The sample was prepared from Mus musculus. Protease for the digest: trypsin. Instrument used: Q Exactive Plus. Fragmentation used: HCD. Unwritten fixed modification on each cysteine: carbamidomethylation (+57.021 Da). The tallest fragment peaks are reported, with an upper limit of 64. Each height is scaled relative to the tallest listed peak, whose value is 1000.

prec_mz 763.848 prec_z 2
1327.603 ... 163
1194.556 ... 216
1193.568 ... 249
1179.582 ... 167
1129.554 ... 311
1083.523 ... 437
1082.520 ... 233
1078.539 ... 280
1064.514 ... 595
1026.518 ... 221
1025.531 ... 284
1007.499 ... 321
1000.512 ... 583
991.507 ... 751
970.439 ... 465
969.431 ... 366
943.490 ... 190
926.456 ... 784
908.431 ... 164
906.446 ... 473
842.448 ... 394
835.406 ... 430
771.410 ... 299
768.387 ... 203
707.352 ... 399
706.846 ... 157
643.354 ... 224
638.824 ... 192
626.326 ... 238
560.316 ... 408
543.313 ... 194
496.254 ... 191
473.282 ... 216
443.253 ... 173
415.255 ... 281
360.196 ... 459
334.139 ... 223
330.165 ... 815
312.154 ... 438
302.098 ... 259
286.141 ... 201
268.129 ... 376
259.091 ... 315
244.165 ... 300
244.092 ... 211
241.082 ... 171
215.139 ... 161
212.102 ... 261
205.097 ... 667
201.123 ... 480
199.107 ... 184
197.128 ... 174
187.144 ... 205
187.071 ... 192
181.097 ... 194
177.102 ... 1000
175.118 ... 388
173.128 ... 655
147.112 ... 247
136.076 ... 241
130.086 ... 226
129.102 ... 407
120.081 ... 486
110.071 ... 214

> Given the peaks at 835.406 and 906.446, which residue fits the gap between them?
The peaks are 71.040 apart, matching alanine (A) with residue mass 71.037.

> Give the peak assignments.
177.102 is a2; 205.097 is b2; 1064.514 is y10; 1000.512 is y10-CH4SO; 120.081 is imm(F); 906.446 is y8; 360.196 is y3; 835.406 is y7; 560.316 is y5; 707.352 is y6; 842.448 is y8-CH4SO; 175.118 is y1; 1007.499 is y9; 1129.554 is y11-CH4SO; 771.410 is y7-CH4SO; 1193.568 is y11; 643.354 is y6-CH4SO; 334.139 is b3; 473.282 is y4; 943.490 is y9-CH4SO

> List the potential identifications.
GFEEGTAQM[Oxidation]SLGQR (99%)
Probable second peptide in the scan: LTDIINNDHENVK (2+, m/z 762.89): 147.112 is y1; 215.139 is b2; 330.165 is b3; 626.326 is y5; 969.431 is y8; 1082.520 is y9